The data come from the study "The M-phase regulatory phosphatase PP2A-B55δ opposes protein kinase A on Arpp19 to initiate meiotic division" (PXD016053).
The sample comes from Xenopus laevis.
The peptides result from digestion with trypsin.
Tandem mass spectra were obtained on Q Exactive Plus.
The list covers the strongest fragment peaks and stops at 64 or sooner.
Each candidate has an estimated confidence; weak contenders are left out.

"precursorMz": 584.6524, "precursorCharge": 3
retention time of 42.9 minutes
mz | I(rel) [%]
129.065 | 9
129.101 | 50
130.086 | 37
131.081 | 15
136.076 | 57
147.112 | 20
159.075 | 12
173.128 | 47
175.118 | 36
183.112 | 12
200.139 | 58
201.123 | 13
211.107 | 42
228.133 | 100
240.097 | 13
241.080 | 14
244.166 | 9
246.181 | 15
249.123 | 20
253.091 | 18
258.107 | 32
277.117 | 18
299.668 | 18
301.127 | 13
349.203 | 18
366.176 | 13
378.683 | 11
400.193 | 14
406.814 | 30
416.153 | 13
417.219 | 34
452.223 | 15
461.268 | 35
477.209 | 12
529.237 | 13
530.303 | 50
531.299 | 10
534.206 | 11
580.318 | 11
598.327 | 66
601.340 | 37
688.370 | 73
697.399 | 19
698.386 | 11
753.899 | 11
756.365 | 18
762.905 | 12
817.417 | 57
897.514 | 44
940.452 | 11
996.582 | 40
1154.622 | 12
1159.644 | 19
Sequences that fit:
#1 VQIDHYVSLVHSQVK - 0.99
Elemental formula: C79H126N22O23; Theoretical neutral mass: 1750.9366 Da; Bonds covered: 9 of 14; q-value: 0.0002
Assignments: 147.11: y1, 246.18: y2, 461.27: y4, 598.33: y5, 299.67: y5^2+, 697.40: y6, 349.20: y6^2+, 897.51: y8, 996.58: y9, 1159.64: y10, 580.32: y10^2+, 762.91: y13^2+, 228.13: b2, 756.37: b6, 378.68: b6^2+, 1154.62: b10, 129.10: y1-H2O, 130.09: y1-NH3, 211.11: b2-NH3, 200.14: a2, 173.13: SL-CO internal, 183.11: SL-H2O internal, 201.12: SL internal, 253.09: DH internal, 301.13: HY internal, 366.18: IDH internal, 416.15: DHY internal, 452.22: VHSQ internal, 529.24: IDHY internal, 136.08: immonium Y